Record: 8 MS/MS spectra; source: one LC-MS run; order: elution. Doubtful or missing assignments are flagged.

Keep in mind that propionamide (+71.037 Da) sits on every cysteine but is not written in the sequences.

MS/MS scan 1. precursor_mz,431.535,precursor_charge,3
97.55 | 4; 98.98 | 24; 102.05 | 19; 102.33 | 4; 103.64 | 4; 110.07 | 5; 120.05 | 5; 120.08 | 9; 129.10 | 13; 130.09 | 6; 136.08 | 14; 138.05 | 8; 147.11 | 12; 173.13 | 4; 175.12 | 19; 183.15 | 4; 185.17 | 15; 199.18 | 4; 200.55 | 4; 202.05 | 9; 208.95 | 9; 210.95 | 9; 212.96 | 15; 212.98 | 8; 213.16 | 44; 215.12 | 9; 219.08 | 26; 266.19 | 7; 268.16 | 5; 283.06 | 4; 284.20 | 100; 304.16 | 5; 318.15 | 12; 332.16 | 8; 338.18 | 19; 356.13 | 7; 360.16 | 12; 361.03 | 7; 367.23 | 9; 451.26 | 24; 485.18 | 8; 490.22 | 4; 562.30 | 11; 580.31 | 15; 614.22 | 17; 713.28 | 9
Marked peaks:
175.12  y1
338.18  y2
451.26  y3
580.31  y4
356.13  b2
485.18  b3
614.22  b4
713.28  b5
562.30  y4-H2O
102.05  immonium E
110.07  immonium H
136.08  immonium Y
First choice: W[+31.9898]HEEVEIYR (very likely, 90%)

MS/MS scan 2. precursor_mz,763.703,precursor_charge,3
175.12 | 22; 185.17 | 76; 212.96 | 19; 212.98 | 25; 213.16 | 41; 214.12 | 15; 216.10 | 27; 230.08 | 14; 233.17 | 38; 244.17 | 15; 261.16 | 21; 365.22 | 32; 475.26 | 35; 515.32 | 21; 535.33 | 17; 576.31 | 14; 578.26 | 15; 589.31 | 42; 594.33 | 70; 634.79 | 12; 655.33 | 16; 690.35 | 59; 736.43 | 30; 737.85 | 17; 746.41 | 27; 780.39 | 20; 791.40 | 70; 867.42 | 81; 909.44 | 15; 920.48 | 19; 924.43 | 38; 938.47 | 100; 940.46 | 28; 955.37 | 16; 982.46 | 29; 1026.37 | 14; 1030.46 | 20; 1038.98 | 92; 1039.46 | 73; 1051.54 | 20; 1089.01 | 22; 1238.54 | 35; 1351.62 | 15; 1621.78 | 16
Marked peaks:
175.12  y1
475.26  y5
589.31  y6
690.35  y7
791.40  y8
938.47  y9
1051.54  y10
1038.98  y20 2+
213.16  b2
578.26  b5
1238.54  b12
1351.62  b13
1030.46  y20-NH3 2+
185.17  a2
214.12  int VN
216.10  int TN
233.17  int IF-CO
261.16  int IF
First choice: IVNDNPYGNGTAIFTTNGATAR plus a sodium ion in place of a proton (+21.982 Da), site not determined (toss-up, 40%)

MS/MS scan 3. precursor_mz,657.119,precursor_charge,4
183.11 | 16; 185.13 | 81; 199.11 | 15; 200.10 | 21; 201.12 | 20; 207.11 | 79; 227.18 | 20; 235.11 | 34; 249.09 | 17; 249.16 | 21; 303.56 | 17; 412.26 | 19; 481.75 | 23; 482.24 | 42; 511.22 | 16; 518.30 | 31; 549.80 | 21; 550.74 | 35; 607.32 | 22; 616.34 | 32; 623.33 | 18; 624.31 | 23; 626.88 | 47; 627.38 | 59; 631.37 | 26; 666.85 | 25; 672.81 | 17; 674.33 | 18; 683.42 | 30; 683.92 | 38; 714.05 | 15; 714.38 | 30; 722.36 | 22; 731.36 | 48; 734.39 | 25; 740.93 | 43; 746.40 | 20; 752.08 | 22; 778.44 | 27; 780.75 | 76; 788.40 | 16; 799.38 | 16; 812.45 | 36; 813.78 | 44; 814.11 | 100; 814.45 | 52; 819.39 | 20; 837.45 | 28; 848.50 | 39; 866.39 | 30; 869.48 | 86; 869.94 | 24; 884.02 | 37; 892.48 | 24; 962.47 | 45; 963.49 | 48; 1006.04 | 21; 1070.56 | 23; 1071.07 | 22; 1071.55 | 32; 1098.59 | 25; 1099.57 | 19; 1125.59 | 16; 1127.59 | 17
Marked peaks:
626.88  y11 2+
683.42  y12 2+
740.93  y13 2+
848.50  y15 2+
884.02  y16 2+
1006.04  y18 2+
1070.56  y19 2+
714.05  y19 3+
780.75  y21 3+
813.78  y22 3+
837.45  y23 3+
185.13  b2
627.38  y11 2+ isotope
683.92  y12 2+ isotope
714.38  y19 3+ isotope
814.11  y22 3+ isotope
First choice: IAVSIEDEASKDLPPAALLYRPVR picked at isotope +2 (very likely, 90%)

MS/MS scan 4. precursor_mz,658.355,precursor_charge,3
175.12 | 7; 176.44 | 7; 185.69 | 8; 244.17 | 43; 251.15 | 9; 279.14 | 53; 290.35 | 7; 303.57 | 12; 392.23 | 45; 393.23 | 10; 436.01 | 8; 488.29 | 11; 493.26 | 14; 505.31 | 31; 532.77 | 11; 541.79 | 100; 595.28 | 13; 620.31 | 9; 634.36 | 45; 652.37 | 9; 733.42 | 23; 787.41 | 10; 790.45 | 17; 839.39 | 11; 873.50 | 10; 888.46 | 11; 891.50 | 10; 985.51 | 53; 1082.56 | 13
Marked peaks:
244.17  y2
488.29  y4
787.41  y7
888.46  y8
985.51  y9
493.26  y9 2+
1082.56  y10
541.79  y10 2+
279.14  b2
392.23  b3
505.31  b4
634.36  b5
733.42  b6
790.45  b7
891.50  b8
532.77  y10-H2O 2+
251.15  a2
595.28  int PPTGNQ
First choice: [+27.9949]-LHIIEVGTPPTGNQPFPK (very likely, 85%)

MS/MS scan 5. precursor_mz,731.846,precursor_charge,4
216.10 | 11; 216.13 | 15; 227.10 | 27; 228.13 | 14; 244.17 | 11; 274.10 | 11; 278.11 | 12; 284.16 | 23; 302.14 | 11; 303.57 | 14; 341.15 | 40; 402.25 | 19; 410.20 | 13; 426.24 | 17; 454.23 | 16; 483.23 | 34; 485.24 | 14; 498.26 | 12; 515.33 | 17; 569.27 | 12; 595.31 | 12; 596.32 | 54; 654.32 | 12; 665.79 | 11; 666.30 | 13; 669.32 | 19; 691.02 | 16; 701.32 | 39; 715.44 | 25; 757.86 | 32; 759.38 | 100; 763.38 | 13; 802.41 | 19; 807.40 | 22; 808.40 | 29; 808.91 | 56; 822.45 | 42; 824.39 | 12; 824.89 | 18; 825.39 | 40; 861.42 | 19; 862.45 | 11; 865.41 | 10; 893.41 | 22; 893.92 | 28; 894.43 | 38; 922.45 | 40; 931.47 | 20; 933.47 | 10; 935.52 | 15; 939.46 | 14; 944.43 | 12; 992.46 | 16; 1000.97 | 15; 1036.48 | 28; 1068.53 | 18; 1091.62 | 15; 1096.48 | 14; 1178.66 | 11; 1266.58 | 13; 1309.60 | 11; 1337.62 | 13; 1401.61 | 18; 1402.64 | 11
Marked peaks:
485.24  y3
802.41  y6
931.47  y7
1068.53  y8
665.79  y10 2+
1401.61  y11
701.32  y11 2+
757.86  y12 2+
807.40  y13 2+
893.41  y15 2+
1000.97  y17 2+
483.23  b4
596.32  b5
759.38  b6
922.45  b7
1036.48  b8
569.27  b9 2+
1309.60  b11
1337.62  y11-CH4SO
669.32  y11-CH4SO 2+
861.42  y15-CH4SO 2+
992.46  y17-NH3 2+
274.10  int TGD
893.92  y15 2+ isotope
894.43  y15 2+ 2nd isotope
First choice: RPNDLYYNTGDVLAM[+15.9949]DHEGFLYFR picked at isotope +2 (near certain, 99%)

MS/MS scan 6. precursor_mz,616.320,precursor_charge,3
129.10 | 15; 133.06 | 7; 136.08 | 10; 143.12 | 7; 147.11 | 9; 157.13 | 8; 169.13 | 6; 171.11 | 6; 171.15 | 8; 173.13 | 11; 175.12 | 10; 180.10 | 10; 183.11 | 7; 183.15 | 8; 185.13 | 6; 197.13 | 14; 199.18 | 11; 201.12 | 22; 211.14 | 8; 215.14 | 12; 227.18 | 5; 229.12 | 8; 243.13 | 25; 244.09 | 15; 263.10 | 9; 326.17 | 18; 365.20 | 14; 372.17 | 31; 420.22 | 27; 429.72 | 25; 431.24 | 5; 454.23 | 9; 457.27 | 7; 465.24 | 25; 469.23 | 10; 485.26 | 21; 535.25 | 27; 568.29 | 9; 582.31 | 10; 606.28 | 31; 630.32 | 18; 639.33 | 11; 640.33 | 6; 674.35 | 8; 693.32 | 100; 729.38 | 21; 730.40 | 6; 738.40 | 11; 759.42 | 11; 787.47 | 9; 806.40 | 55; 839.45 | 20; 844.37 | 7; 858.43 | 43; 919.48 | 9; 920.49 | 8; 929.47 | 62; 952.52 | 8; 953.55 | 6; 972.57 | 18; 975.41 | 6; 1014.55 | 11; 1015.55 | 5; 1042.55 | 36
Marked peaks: no ion series assigned
First choice: not identified

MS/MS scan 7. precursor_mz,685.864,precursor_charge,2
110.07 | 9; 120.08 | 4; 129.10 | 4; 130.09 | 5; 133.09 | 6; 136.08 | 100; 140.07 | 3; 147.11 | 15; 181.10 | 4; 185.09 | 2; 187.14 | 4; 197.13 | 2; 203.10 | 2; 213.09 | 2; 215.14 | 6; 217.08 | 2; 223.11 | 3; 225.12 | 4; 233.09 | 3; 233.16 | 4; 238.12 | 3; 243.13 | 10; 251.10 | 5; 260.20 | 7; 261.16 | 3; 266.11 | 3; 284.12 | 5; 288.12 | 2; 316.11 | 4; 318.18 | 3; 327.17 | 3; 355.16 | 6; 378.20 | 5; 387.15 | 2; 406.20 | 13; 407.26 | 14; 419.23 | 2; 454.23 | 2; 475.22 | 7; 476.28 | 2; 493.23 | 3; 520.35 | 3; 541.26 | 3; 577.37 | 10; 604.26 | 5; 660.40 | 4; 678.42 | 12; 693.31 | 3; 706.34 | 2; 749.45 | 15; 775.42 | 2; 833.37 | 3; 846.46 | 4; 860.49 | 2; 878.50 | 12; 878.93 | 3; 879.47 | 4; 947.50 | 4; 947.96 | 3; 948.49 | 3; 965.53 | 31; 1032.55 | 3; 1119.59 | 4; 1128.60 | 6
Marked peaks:
147.11  y1
260.20  y2
407.26  y3
520.35  y4
577.37  y5
678.42  y6
749.45  y7
878.50  y8
965.53  y9
243.13  b2
406.20  b3
493.23  b4
693.31  b6
129.10  y1-H2O
130.09  y1-NH3
660.40  y6-H2O
860.49  y8-H2O
225.12  b2-H2O
475.22  b4-H2O
604.26  b5-H2O
833.37  b8-H2O
215.14  a2
378.20  a3
217.08  int SE
223.11  int YS-CO
233.09  int YS-H2O
233.16  int LF-CO
251.10  int YS
261.16  int LF
288.12  int SEA
318.18  int GLF
419.23  int TGLF
120.08  immonium F
136.08  immonium Y
First choice: [+27.9949]-TLYSEATGLFIK (very likely, 90%)

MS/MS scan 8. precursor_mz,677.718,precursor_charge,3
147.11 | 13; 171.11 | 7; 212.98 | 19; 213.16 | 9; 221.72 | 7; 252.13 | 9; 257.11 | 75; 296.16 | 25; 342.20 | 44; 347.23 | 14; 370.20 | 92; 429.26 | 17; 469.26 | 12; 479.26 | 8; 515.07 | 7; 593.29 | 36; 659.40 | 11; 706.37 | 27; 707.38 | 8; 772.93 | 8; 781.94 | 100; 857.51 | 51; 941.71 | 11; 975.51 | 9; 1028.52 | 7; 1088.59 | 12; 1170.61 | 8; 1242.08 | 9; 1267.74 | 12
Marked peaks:
147.11  y1
347.23  y3
857.51  y8
429.26  y8 2+
781.94  y15 2+
257.11  b2
370.20  b3
469.26  b4
772.93  y15-H2O 2+
342.20  a3
213.16  int LV
296.16  int PPT
593.29  int PPTPAE
First choice: [+27.9949]-VELVPPTPAEIPTAIQSLK (long shot, 35%)

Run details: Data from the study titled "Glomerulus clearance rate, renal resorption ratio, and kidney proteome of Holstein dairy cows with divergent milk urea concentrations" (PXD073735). Species of origin: Bos taurus. Experimental condition: strain: German Holstein; material: kidney cortex and medulla; medium: total mixed ration, 15% crude protein. Proteins were subjected to digestion with trypsin. The mass spectrometer used for acquisition was Q Exactive HF.